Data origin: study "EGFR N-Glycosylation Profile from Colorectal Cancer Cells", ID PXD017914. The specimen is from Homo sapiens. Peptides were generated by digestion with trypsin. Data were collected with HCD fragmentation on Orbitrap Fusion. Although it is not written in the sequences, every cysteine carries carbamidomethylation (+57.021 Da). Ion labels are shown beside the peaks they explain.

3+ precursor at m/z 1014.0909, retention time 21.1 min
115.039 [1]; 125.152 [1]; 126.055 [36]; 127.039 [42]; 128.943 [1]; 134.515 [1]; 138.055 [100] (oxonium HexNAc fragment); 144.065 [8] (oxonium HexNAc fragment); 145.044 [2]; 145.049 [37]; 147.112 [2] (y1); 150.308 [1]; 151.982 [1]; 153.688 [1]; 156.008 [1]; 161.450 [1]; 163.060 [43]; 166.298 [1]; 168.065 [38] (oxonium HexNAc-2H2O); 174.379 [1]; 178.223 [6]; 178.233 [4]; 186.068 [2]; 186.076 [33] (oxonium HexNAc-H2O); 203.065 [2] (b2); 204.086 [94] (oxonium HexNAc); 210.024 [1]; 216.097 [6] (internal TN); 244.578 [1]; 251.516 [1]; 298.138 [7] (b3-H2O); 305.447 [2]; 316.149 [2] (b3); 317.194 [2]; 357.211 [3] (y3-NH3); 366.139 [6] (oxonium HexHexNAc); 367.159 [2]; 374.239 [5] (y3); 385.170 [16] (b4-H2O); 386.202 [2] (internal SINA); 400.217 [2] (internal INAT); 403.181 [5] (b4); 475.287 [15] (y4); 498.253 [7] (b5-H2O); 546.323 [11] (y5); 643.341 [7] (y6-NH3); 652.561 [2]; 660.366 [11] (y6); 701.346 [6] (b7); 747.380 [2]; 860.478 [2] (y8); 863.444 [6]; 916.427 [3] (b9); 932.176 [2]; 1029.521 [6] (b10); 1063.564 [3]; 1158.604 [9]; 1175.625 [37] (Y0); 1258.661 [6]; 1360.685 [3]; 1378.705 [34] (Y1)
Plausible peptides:
1) DSLSIN[Glycan:HexNAc2Hex9]ATNIK	fairly confident, 90%
Monoisotopic mass: 3039.2535 Da
Error: -0.9 ppm
Matched intensity: 67%
Backbone bonds with an ion: 9 of 10
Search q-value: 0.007
Source protein: Epidermal growth factor receptor (EGFR, P00533)
Taxon: Homo sapiens
Neutral mass: 3039.251 Da